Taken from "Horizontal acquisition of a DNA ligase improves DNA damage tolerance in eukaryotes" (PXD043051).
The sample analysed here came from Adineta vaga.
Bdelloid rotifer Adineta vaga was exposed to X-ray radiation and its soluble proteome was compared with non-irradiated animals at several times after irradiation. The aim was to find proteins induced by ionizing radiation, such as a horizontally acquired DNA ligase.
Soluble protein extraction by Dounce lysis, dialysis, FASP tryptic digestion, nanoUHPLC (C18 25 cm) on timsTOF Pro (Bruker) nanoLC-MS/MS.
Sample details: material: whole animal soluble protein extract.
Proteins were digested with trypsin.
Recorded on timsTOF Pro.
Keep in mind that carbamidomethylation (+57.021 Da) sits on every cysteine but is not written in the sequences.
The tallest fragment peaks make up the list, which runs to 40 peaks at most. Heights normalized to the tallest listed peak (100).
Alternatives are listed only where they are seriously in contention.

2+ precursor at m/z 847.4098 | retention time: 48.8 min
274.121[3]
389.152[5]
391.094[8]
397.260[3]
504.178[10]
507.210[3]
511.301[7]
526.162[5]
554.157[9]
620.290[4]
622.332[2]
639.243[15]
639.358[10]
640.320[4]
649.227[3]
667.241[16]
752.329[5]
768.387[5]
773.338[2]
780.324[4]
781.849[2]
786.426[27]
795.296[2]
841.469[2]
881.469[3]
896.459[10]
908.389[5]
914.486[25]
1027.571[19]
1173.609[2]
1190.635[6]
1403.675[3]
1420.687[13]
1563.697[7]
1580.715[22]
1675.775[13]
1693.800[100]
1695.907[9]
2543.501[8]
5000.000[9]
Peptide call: ICDDYLQFQNHLK
Certainty: almost certain
Not ruled out: nothing close
Modifications: only the fixed ones; Precursor mass error: +7.1 ppm; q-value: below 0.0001; Precursor neutral mass: 1692.805 Da; Residues whose order the peaks leave open: H11-K13
Assigned peaks: 274.121 -> b2, 389.152 -> b3, 391.094 -> internal CDD, 397.260 -> y3, 504.178 -> b4, 507.210 -> internal DDYL, 511.301 -> y4, 554.157 -> internal CDDY, 622.332 -> y5-NH3, 639.243 -> a5, 639.358 -> y5, 649.227 -> b5-H2O, 667.241 -> b5, 752.329 -> a6, 780.324 -> b6, 781.849 -> y12-H2O²⁺, 786.426 -> y6, 908.389 -> b7, 914.486 -> y7, 1027.571 -> y8, 1173.609 -> y9-NH3, 1190.635 -> y9, 1403.675 -> y11-NH3, 1420.687 -> y11, 1563.697 -> y12-NH3, 1580.715 -> y12, 1693.800 -> p